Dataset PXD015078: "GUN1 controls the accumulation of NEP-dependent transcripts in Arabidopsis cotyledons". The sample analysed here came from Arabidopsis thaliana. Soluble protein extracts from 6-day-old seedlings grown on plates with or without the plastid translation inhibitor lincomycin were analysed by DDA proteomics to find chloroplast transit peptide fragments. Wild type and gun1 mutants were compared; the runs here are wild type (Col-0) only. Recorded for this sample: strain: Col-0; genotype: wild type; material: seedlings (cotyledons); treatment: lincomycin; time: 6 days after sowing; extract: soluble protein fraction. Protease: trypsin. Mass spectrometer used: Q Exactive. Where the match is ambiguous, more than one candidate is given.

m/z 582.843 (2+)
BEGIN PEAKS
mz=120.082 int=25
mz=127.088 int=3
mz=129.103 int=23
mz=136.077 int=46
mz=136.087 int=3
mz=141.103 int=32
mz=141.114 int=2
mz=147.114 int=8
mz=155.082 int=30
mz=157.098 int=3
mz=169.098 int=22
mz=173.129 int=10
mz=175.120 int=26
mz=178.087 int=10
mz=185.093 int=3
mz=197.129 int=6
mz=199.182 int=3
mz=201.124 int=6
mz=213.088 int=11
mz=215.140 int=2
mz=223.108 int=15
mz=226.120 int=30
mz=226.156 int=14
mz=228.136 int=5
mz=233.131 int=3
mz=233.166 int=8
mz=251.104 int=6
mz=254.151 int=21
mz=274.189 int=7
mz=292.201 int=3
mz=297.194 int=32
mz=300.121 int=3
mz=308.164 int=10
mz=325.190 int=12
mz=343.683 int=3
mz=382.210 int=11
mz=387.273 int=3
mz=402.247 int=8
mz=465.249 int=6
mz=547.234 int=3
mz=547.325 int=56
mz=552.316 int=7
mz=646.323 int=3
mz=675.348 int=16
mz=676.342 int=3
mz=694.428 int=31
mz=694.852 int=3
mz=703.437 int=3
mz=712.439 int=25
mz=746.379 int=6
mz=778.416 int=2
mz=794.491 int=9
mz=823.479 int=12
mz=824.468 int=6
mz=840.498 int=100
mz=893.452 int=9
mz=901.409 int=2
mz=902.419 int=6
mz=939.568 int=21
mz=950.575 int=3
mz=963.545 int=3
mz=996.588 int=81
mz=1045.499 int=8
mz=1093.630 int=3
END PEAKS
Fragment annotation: y1 (175.120), y2 (274.189), y3 (387.273), y5²⁺ (292.201), y6 (712.439), y7 (840.498), y8 (939.568), y9 (996.588), y10²⁺ (547.325), b2 (169.098), b3 (226.120), b4 (325.190), b8 (778.416), y6-H2O (694.428), y7-NH3 (823.479), a2 (141.103), a4 (297.194), int(PG-CO) (127.088), int(GV-CO) (129.103), int(PG) (155.082), int(GV) (157.098), int(PV) (197.129), int(VQ) (228.136), int(PGV) (254.151), int(PGVQ) (382.210)
Rank 1: APGVQT[+27.9949]PVIVR
Probability: 90%
Not ruled out: n/a
Mods: formylation on T6
Elemental formula: C52H89N15O15
Bonds covered: 9 of 10
Precursor neutral mass: 1163.671 Da